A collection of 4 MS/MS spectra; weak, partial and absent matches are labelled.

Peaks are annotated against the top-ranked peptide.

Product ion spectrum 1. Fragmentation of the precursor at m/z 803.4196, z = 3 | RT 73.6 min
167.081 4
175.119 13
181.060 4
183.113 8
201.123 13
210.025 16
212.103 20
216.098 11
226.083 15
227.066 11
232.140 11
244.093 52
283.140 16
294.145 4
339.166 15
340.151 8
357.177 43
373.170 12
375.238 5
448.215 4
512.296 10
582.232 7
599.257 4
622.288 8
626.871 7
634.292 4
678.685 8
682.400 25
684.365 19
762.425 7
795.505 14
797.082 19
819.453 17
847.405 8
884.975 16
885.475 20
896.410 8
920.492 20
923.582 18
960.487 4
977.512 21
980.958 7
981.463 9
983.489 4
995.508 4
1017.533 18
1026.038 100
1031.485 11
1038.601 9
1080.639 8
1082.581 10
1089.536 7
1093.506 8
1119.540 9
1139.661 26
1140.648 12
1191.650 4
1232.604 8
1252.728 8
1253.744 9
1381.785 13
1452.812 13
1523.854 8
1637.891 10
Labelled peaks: 175.12 = y1, 183.11 = int(SL-18), 201.12 = int(SL), 212.10 = int(PN), 216.10 = a2, 226.08 = b2-18, 227.07 = b2-17, 244.09 = b2, 283.14 = int(PNA), 339.17 = b3-18, 340.15 = b3-17, 357.18 = b3, 375.24 = y3, 512.30 = y4, 599.26 = int(PNAMNA), 622.29 = b6-17, 626.87 = y11^2+, 682.40 = y6, 684.37 = y19^3+, 762.43 = y14^2+, 797.08 = precursor-18^3+, 819.45 = y15^2+, 884.98 = y16^2+, 885.48 = y16^2+ iso1, 920.49 = y17^2+, 923.58 = y8, 977.51 = y18^2+, 1017.53 = y19-17^2+, 1026.04 = y19^2+, 1038.60 = y9, 1082.58 = y20^2+, 1139.66 = y10, 1252.73 = y11, 1381.79 = y12, 1452.81 = y13, 1523.85 = y14, 1637.89 = y15
Assignment: QDLPNAMNAAEITDKLGLHSLR as its M+1 isotope
Conf.: 90%
Theoretical neutral mass: 2406.2325 Da; Bonds covered: 17 of 21

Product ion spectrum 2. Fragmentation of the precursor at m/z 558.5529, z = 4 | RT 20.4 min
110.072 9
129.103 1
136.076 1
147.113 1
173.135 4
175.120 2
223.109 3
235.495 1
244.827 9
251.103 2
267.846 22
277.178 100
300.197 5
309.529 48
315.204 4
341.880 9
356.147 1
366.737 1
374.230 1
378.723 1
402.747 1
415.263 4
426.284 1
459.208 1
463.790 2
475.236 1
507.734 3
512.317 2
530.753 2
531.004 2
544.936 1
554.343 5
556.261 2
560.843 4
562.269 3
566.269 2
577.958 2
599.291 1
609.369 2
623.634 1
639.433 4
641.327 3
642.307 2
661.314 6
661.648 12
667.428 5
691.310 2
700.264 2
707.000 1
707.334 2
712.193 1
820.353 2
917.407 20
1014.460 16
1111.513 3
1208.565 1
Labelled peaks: 129.10 = y1-18, 147.11 = y1, 244.83 = b6^3+, 277.18 = b7^3+, 309.53 = b8^3+, 315.20 = y3, 341.88 = b9^3+, 356.15 = int(PEE), 366.74 = b6^2+, 374.23 = b10^3+, 415.26 = b7^2+, 459.21 = y8^2+, 463.79 = b8^2+, 475.24 = y4, 507.73 = y9^2+, 512.32 = b9^2+, 556.26 = y10^2+, 560.84 = b10^2+, 562.27 = y5, 609.37 = b11^2+, 691.31 = y6, 700.26 = int(PPEESC[+57.0215]), 820.35 = y7, 917.41 = y8, 1014.46 = y9, 1111.51 = y10, 1208.57 = y11
Assignment: RKPRPPPPPPPPPEESC[+57.0215]PAK
Conf.: 99%
Theoretical neutral mass: 2230.1681 Da; Bonds covered: 13 of 19; Organism: Homo sapiens

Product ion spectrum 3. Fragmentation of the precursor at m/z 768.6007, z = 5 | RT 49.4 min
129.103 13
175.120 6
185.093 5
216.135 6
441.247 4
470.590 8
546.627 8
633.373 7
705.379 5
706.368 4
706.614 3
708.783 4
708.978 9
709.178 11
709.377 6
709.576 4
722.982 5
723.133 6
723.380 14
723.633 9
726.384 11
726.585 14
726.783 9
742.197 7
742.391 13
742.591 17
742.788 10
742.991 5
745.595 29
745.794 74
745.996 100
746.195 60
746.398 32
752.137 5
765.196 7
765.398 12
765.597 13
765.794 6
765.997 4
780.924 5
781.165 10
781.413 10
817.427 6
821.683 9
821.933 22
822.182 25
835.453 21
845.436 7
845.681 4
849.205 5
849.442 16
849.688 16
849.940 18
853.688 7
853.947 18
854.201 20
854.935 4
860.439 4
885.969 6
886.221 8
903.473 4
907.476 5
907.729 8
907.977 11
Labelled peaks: 175.12 = y1, 185.09 = a2, 470.59 = y11^3+, 546.63 = y13^3+, 633.37 = y5, 705.38 = y11^2+, 745.60 = y31^5+, 745.79 = y31^5+ iso1, 746.00 = y31^5+ iso2, 746.20 = y31^5+ iso3, 746.40 = y6-18, 765.20 = precursor-17^5+, 765.40 = precursor-17^5+ iso1, 765.60 = precursor-17^5+ iso2, 765.79 = precursor-17^5+ iso3, 835.45 = y7
Assignment: DPSKQYGLKMKTSRAFFSEVERRFDAMPFTLR
Conf.: 60%

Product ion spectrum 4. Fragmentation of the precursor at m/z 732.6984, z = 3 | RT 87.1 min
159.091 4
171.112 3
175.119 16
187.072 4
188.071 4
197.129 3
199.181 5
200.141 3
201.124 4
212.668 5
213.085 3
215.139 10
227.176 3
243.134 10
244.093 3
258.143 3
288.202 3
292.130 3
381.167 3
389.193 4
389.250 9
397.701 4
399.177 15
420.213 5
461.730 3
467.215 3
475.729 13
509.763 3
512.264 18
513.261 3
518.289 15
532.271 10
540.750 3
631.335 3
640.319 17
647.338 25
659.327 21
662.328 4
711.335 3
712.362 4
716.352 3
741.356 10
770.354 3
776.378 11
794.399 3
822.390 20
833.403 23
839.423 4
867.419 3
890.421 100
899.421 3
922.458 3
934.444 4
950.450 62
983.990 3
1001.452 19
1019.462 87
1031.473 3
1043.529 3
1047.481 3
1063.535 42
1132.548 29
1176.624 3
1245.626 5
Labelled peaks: 175.12 = y1, 187.07 = int(EG), 197.13 = int(TL-18), 199.18 = int(LL-28), 215.14 = int(TL), 227.18 = int(LL), 243.13 = int(LE), 244.09 = int(EGG), 288.20 = y2, 292.13 = int(YQ), 381.17 = b3-18, 389.25 = y3, 399.18 = b3, 467.22 = b7-17^2+, 475.73 = b7^2+, 512.26 = b4, 518.29 = y4, 532.27 = b8^2+, 631.34 = a5, 647.34 = y5, 659.33 = b5, 776.38 = y6, 794.40 = a6, 822.39 = b6, 833.40 = y7, 890.42 = y8, 922.46 = a7, 950.45 = b7, 1001.45 = y9-18, 1019.46 = y9, 1063.54 = b8, 1132.55 = y10, 1176.62 = b9, 1245.63 = y11
Assignment: NFHIFYQLLEGGEEETLR as its M+1 isotope
Conf.: 90%
Theoretical neutral mass: 2194.0695 Da; Bonds covered: 15 of 17; Organism: Homo sapiens

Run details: The sample was prepared from Homo sapiens. Enzyme: trypsin. Fragment ions were generated by HCD.